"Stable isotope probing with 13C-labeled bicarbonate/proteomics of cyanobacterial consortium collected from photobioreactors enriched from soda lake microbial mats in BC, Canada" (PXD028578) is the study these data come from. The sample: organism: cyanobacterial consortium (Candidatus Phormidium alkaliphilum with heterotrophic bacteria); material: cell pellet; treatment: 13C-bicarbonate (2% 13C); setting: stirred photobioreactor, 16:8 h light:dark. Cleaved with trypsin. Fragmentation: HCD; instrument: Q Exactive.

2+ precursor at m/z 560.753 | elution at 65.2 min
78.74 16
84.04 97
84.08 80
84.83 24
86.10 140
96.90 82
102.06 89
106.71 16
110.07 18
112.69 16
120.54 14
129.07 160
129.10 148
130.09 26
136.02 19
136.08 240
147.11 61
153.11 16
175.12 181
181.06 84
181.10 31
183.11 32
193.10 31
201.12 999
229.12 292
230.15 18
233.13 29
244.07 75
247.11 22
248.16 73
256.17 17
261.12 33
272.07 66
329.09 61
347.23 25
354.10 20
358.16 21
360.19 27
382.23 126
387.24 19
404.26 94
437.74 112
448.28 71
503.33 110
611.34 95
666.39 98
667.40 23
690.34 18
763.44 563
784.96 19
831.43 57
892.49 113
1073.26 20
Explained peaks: 147.11 -> y1 +K, 248.16 -> y2 +T, 347.23 -> y3 +V, 448.28 -> y4 +T, 611.34 -> y5 +Y, 831.43 -> y7 +GY, 129.10 -> y1-H2O, 130.09 -> y1-NH3, 230.15 -> y2-H2O, 272.07 -> b2-H2O, 329.09 -> b3-H2O, 102.06 -> a1, 84.04 -> imm E-H2O, 84.08 -> imm K-NH3, 136.08 -> imm Y
Top candidate: EC[+57.0215]GYYTVTK, secure, 99%
Backbone bonds with an ion: 6 of 8 | Measured neutral mass: 1119.491 Da | Order not shown by the fragments: E1-C2, G3-Y4
Looks chimeric with: DIEPYVTKR, charge 2, m/z 560.80; its peaks: 175.12 -> y1, 229.12 -> b2, 404.26 -> y3, 503.33 -> y4, 763.44 -> y6, 892.49 -> y7